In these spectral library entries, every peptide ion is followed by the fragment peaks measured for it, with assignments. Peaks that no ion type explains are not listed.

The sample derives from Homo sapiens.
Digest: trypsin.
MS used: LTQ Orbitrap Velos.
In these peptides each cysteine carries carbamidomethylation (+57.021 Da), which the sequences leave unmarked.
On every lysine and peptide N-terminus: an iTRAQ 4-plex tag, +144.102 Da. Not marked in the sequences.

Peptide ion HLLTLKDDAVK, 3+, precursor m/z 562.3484
(110.071 37%) immonium H,(145.108 38%) cleaved tag,(282.169 26%) b1,(291.216 100%) y1,(390.284 18%) y2,(395.254 21%) b2,(461.321 78%) y3,(482.290 18%) y6++
(497.838 7%) b6++,(508.339 9%) b3,(538.833 23%) y7++,(555.354 11%) b7++,(556.350 8%) p-H2O+++,(576.349 38%) y4,(589.357 45%) y8++,(591.373 9%) b4-H2O
(612.864 22%) b8++,(636.897 7%) y9-H2O++,(645.898 74%) y9++,(691.376 27%) y5,(702.442 75%) y10++,(1177.705 12%) y8,(1290.792 13%) y9
Confidence: secure, 99%